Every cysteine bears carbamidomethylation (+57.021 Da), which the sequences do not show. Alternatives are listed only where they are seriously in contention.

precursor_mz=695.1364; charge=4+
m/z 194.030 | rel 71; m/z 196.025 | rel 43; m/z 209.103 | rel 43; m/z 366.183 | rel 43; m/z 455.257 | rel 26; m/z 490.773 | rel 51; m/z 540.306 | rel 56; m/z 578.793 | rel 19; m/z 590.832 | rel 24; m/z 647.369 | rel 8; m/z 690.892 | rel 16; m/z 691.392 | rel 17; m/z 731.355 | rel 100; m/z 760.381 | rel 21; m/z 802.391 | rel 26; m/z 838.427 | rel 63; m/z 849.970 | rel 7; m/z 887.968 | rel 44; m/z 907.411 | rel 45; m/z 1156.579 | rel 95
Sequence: AHKRPGYVAVTLSLKPTGVAPGDVTDK
ID confidence: fairly high, 90%
Molecular formula: C124H205N35O37 | Mass error: -2.5 ppm | Protein match: Sulphite reductase hemoprotein, beta subunit (cysI, Q88KB9) | Protein positions: 326-352 | Organism: Pseudomonas putida | Neutral mass: 2776.516 Da | Stretches of unproven order: A1-H2, K3-G6, Y7-V8, L12-S13, L14-K15, P16-V19, P21-K27
Peaks accounted for:
b2	209.103
y7^2+	366.183
b8^2+	455.257
b9^2+	490.773
b10^2+	540.306
y12^2+	578.793
b11^2+	590.832
b6	647.369
b13^2+	690.892
b13^2+ iso1	691.392
y7	731.355
y8	802.391
y17^2+	849.970
y12	1156.579

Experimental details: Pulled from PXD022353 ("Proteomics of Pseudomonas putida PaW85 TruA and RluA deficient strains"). This sample is of Pseudomonas putida KT2440 origin. Conditions of this sample: strain: PaW85 (KT2440 isogenic); material: whole cells; genotype: wild type; medium: M9 glucose + casamino acids; time: mid-log phase. Enzyme used for proteolysis: trypsin. The peptides were measured on LTQ Orbitrap XL.